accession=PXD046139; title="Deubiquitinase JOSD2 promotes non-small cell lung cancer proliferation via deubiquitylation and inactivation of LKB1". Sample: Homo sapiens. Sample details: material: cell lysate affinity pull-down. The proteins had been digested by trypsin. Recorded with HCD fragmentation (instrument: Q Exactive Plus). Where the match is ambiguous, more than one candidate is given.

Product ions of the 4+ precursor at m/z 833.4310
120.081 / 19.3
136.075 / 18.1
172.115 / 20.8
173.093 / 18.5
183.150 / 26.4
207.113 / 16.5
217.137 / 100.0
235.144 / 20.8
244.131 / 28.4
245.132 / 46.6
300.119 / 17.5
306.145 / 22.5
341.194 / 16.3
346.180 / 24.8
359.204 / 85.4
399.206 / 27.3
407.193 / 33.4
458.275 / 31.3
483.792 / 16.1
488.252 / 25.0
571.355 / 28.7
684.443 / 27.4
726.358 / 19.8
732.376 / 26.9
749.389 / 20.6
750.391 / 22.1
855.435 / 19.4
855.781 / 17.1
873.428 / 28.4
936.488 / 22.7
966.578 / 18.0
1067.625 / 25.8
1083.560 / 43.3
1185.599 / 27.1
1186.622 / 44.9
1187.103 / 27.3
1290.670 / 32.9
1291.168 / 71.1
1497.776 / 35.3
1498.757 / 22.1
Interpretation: MITAAYVPLPTYHN(-17.03)LFPDSMTATQLLVPSR
Certainty: unlikely, 20%
Could also be: MITAAYVPLPTYHNLFPDSMTATQ(-17.03)LLVPSR - unlikely, 15%; something else - likely, 65%
Localization is not certain.
Neutral mass: 3329.695 Da
Explained peaks, assuming the first: imm. F = 120.081, imm. Y = 136.075, TA internal = 173.093, a2 = 217.137, TAA internal = 244.131, b2 = 245.132, PDS internal = 300.119, AAY internal = 306.145, y3-H2O = 341.194, b3 = 346.180, y3 = 359.204, b4-H2O = 399.206, TAAY internal = 407.193, y4 = 458.275, y9-H2O++ = 483.792, b5 = 488.252, y5 = 571.355, y6 = 684.443, b7-H2O = 732.376, y14-H2O++ = 749.389, b7 = 750.391, y9-H2O = 966.578, y10-H2O = 1067.625, y23++ = 1291.168, y14-H2O = 1497.776, y14-NH3 = 1498.757